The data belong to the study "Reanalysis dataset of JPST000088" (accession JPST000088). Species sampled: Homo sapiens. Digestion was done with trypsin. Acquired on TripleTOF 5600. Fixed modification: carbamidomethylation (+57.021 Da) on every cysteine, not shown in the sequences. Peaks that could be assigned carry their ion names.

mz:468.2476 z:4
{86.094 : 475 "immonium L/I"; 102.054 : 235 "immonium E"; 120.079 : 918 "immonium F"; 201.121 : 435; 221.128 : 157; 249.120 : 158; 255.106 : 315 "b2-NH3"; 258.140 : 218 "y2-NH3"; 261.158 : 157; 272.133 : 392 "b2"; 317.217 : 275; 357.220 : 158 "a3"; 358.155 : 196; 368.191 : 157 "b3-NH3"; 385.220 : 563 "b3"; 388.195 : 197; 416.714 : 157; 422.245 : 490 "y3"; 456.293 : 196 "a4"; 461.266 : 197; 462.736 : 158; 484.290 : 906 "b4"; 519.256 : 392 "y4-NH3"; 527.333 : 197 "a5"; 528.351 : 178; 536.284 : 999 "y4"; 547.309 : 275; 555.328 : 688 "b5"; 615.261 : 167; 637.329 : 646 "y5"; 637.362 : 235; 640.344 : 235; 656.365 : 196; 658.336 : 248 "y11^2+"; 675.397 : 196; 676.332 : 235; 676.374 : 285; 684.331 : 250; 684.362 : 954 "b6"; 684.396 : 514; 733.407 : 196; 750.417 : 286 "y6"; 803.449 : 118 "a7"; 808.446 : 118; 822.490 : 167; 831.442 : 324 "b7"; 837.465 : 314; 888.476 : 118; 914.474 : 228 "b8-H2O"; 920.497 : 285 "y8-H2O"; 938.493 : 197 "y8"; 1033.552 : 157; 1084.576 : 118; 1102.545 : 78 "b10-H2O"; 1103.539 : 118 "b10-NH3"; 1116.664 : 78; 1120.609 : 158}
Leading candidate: DRLVAEFTTSLTNFQK
Confidence: almost certain, 99%
Modified residues: none
Elemental formula: C83H132N22O27
Theoretical neutral mass: 1868.9632 Da
Mass error: -1.0 ppm
Cleavages seen: 11 of 15
Source protein: Syntaxin-7 (STX7, O15400)
Measured neutral mass: 1868.961 Da